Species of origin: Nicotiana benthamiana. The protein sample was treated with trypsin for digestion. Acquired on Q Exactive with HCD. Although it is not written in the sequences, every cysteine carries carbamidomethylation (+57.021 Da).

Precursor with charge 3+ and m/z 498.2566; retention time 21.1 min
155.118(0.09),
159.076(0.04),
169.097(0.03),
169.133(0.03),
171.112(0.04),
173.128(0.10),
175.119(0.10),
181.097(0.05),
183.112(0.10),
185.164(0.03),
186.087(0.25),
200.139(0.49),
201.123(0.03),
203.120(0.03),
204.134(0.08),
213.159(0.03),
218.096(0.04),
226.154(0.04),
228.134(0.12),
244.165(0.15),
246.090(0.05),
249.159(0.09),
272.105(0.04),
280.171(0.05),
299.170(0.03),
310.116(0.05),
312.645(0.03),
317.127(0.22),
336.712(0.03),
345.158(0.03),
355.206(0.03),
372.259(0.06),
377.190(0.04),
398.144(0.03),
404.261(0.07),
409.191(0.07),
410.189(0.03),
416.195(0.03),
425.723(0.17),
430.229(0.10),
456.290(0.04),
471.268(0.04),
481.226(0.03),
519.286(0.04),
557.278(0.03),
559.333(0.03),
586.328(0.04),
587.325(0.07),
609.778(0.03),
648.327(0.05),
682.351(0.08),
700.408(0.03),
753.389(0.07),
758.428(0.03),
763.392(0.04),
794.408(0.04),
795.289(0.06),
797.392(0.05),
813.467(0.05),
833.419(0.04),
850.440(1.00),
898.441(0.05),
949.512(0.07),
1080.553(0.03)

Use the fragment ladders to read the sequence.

Neutral mass 1491.748 Da (precursor m/z 498.2566, 3+).

Reading from the C-terminal end, the y series starts at water plus a proton (19.018):
y1 175.119: +156.101 = R
y3 404.261: +229.142 = a gap (could be K + T, in either order)
y4 519.286: +115.025 = D
y5 682.351: +163.065 = Y
y6 753.389: +71.038 = A
y7 850.440: +97.051 = P
y8 949.512: +99.072 = V
y9 1080.553: +131.041 = M
Last y -> MH+ (whole peptide): 412.20 = an unassigned stretch

Beginning at a proton (1.007), read the b ions from the N-terminus:
b2 228.134: +227.127 = a gap (could be A + R, or L/I + N, or Q + V, in either order)
b3 299.170: +71.036 = A

Given the precursor mass, the b ion at 299.170 and the y ion at 1080.553 break bonds that are 114.04 apart: N

The steps fix [227.127 Da]ANMVPAYD[229.142 Da]R, where a mass stands for residues that they leave open.

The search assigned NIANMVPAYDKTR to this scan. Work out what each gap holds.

- NI: calculated 227.127, observed 227.127
- KT: calculated 229.143, observed 229.142
Calculated mass 1491.750 Da; observed 1491.748 Da.

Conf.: 0.99
Interpreted peaks:
- int. PA, 169.097
- y1, 175.119
- int. AN, 186.087
- a2, 200.139
- int. NM-CO, 218.096
- b2, 228.134
- int. NM, 246.090
- b3, 299.170
- int. ANM, 317.127
- int. NMV, 345.158
- y3, 404.261
- int. ANMV, 416.195
- y7 2+, 425.723
- y4, 519.286
- y5, 682.351
- y6, 753.389
- y7-NH3, 833.419
- y7, 850.440
- y8, 949.512
- y9, 1080.553